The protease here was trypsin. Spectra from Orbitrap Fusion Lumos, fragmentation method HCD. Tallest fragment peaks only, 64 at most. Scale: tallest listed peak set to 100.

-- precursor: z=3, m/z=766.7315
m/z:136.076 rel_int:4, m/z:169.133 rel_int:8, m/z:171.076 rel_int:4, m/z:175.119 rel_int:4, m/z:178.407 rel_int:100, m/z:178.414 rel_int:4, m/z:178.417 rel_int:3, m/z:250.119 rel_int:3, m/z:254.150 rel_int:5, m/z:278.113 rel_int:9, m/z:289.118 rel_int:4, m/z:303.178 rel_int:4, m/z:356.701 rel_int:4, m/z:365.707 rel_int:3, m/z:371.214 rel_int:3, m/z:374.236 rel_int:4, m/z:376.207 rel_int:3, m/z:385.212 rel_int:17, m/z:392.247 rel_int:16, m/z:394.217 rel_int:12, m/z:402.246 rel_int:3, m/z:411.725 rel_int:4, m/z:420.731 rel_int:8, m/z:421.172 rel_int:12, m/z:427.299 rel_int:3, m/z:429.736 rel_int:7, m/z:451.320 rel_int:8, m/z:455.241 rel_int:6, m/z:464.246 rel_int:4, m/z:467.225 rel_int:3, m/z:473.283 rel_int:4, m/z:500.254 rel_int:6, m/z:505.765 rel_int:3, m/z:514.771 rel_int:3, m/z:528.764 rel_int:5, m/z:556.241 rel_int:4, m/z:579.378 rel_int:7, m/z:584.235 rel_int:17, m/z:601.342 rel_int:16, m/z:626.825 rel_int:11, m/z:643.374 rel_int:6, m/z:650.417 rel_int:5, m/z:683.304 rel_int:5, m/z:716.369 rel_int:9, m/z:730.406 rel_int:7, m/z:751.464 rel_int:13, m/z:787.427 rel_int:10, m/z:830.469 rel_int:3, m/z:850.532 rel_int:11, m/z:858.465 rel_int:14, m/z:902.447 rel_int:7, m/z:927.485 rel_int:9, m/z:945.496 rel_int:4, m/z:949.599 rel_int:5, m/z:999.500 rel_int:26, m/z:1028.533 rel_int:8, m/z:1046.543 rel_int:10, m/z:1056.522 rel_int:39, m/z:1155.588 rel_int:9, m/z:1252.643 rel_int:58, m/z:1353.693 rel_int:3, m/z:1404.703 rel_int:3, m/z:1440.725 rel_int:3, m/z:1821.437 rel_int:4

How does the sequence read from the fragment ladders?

Precursor m/z = 766.7315, charge = 3+, neutral mass = 2297.173 Da.

y series, read from the C-terminus, starting from water plus a proton (19.018):
y1 175.119: +156.101 = R
y2 303.178: +128.059 = Q
y3 402.246: +99.068 = V
y4 473.283: +71.037 = A
y5 601.342: +128.059 = Q
y6 716.369: +115.027 = D
y7 902.447: +186.078 = W
y8 999.500: +97.053 = P
y9 1056.522: +57.022 = G
y10 1155.588: +99.066 = V
y11 1252.643: +97.055 = P
y12 1353.693: +101.050 = T
y13 1440.725: +87.032 = S
Difference between MH+ and the last y ion: 857.45 = an unresolved gap

From a start of one proton (1.007), the b ions read from the N-terminal end:
b1 392.247: +391.240 = S with the terminal +304.21
b(n) 643.374: +251.127 = an unresolved gap
b(n) 730.406: +87.032 = S
b(n) 787.427: +57.021 = G
b(n) 858.465: +71.038 = A
b(n) 945.496: +87.031 = S
b(n) 1046.543: +101.047 = T

These steps get as far as [TMTpro]-S[gap 251.127]SGASTPVGPWDQAVQR, leaving the gaps open.

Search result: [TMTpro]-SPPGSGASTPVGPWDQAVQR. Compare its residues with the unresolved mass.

PPG weighs 251.127, for the gap of 251.127.
The whole peptide comes to 2297.172 Da, against 2297.173 measured.

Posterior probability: 99%
Fragment ions: 175.119 = y1 | 254.150 = int. PVG | 303.178 = y2 | 392.247 = b1 | 402.246 = y3 | 467.225 = int. PPGSGA | 473.283 = y4 | 500.254 = y8²⁺ | 528.764 = y9²⁺ | 601.342 = y5 | 626.825 = y11²⁺ | 643.374 = b4 | 716.369 = y6 | 730.406 = b5 | 787.427 = b6 | 830.469 = a7 | 858.465 = b7 | 902.447 = y7 | 927.485 = b8-H2O | 945.496 = b8 | 999.500 = y8 | 1028.533 = b9-H2O | 1046.543 = b9 | 1056.522 = y9 | 1155.588 = y10 | 1252.643 = y11 | 1353.693 = y12 | 1440.725 = y13